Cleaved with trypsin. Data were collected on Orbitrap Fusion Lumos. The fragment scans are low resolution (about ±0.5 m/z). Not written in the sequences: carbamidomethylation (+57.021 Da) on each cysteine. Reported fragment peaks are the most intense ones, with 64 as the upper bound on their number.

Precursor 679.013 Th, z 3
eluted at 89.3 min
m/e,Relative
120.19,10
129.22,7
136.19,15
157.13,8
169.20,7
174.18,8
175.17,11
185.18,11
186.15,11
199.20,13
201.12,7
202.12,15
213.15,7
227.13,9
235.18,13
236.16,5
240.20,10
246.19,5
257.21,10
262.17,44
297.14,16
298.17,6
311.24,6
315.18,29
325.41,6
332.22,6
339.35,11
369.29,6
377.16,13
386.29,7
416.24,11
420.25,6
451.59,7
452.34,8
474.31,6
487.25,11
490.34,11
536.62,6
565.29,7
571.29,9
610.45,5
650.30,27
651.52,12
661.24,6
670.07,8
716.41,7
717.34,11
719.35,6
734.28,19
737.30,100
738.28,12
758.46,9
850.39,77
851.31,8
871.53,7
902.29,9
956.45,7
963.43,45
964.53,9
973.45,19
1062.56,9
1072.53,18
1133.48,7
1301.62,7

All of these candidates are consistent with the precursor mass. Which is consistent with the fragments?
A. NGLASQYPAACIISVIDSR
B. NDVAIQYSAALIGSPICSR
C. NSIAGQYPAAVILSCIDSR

C, which is NSIAGQYPAAVILSCIDSR. The matched b and y ions number 13 for A, 3 for B and 21 for C.

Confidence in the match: high
Peak assignments:
737.30  y6+
850.39  y7+
963.43  y8+
262.17  y2+
315.18  b3+
650.30  y5+
973.45  b10+
734.28  b7+
1072.53  b11+
297.14  b3-H2O+
136.19  imm Y
202.12  b2+
377.16  y3+
738.28  y6+ isotope
416.24  b8++
487.25  b10++
175.17  y1+
490.34  y4+
717.34  b7-NH3+
902.29  b9+
1062.56  y9+
571.29  b6+
964.53  y8+ isotope
157.13  y1-H2O+
851.31  y7+ isotope
174.18  a2+
1301.62  y12+
386.29  b4+
716.41  b7-H2O+
1133.48  y10+
956.45  b10-NH3+
719.35  y6-H2O+